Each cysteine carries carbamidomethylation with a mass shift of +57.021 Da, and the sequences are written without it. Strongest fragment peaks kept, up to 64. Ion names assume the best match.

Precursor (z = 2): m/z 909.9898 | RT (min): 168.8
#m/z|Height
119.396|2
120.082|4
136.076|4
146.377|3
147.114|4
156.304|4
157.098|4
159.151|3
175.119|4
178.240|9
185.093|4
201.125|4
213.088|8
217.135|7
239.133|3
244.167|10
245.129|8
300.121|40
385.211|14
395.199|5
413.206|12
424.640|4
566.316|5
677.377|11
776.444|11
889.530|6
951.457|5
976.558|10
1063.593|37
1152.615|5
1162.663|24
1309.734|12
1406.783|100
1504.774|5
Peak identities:
m/z 175.119: y1 +R
m/z 677.377: y7
m/z 776.444: y8 +V
m/z 889.530: y9 +I
m/z 976.558: y10 +S
m/z 1063.593: y11 +S
m/z 1162.663: y12 +V
m/z 1309.734: y13 +F
m/z 1406.783: y14 +P
m/z 185.093: b2 +SP
m/z 300.121: b3 +D
m/z 413.206: b4 +L
m/z 157.098: a2
m/z 385.211: a4
m/z 201.125: internal-SI
m/z 213.088: internal-PD
m/z 217.135: internal-PF-CO
m/z 245.129: internal-PF
m/z 120.082: Imm-F
Assignment: SPDLPFVSSIVGGLFAGR (very high)
Calculated monoisotopic mass: 1817.9676 Da
Precursor mass error: -1.4 ppm
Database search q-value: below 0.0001
From protein: Galectin (lec-12, Q5ZR27)
Taxon: Caenorhabditis elegans
Residues whose order the peaks leave open: S1-P2, G12-G17

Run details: Sample organism: Caenorhabditis elegans. Sample conditions: material: whole body; genotype: wild type; treatment: Escherichia coli OP50 (control); time: 12 h post L4 (young adult); medium: peptone-free medium plates. Proteolysis was carried out with trypsin. Mass spectrometer Orbitrap Fusion Lumos, fragmentation HCD.